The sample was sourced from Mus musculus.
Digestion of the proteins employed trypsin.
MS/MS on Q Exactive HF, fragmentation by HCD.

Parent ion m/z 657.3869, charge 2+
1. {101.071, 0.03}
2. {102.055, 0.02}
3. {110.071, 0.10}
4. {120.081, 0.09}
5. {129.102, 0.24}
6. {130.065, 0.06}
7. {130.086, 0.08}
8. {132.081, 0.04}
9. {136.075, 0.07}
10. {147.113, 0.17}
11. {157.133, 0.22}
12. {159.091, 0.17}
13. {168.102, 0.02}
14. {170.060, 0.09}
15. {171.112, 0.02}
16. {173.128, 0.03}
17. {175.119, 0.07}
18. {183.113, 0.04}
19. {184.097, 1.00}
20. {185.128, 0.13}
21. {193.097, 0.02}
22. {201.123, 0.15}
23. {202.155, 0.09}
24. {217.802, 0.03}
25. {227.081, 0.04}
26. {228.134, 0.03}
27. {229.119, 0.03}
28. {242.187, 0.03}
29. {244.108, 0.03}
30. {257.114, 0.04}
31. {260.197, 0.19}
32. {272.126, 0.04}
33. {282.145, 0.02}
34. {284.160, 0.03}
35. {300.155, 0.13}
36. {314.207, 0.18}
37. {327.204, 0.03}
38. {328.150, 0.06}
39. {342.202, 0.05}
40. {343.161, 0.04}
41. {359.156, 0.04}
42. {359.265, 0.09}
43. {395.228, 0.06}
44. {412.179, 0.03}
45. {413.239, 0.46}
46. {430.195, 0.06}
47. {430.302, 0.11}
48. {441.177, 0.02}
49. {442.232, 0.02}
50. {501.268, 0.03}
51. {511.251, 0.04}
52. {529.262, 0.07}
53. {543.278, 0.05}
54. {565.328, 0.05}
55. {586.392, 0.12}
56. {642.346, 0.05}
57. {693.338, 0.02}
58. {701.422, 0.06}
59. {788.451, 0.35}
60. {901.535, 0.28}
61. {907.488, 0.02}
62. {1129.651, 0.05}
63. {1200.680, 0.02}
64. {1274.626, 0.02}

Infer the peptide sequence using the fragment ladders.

With m/z 657.3869 and charge 2+, the precursor has a neutral mass of 1312.759 Da.

Reading from the C-terminal end, the y series starts at water plus a proton (19.018):
y1 147.113: +128.095 = K
y2 260.197: +113.084 = L/I
y3 359.265: +99.068 = V
y4 430.302: +71.037 = A
y? 586.392: +156.090 = tentatively R, or G + V, order unknown
y? 701.422: +115.030 = D
y? 788.451: +87.029 = S
y? 901.535: +113.084 = L/I
y? 1129.651: +228.116 = tentatively D + L/I, or E + V, order unknown
y? 1200.680: +71.029 = A
Final y -> MH+: 113.09 = L/I

b series from the N-terminal end, starting value H+ (1.007):
b2 185.128: +184.121 = tentatively A + L/I, order unknown
b? 413.239: +228.111 = tentatively D + L/I, or E + V, or M + P, order unknown

Partial sequence: LA{228.111}LSD{156.090}AVLK. L stands for leucine or isoleucine, which have the same mass.

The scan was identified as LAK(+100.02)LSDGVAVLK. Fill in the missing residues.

228.111 = K(+100.02) (calculated 228.111)
156.090 = GV (calculated 156.090)
Its calculated mass is 1312.760 Da, and the precursor gives 1312.759.

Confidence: 99%
Annotated peaks: 129.102 is y1-H2O, 130.086 is y1-NH3, 147.113 is y1, 157.133 is a2, 171.112 is int(VA), 173.128 is int(LS-CO), 183.113 is int(LS-H2O), 185.128 is b2, 201.123 is int(LS), 228.134 is int(GVA), 242.187 is y2-H2O, 260.197 is y2, 272.126 is int(DGV), 300.155 is int(AK(+100.02)), 314.207 is int(K(+100.02)L-CO), 327.204 is int(GVAV), 342.202 is int(K(+100.02)L), 343.161 is int(DGVA), 359.156 is int(SDGV), 359.265 is y3, 395.228 is b3-H2O, 413.239 is b3, 430.302 is y4, 565.328 is y10++, 586.392 is y6, 701.422 is y7, 788.451 is y8, 901.535 is y9, 1129.651 is y10, 1200.680 is y11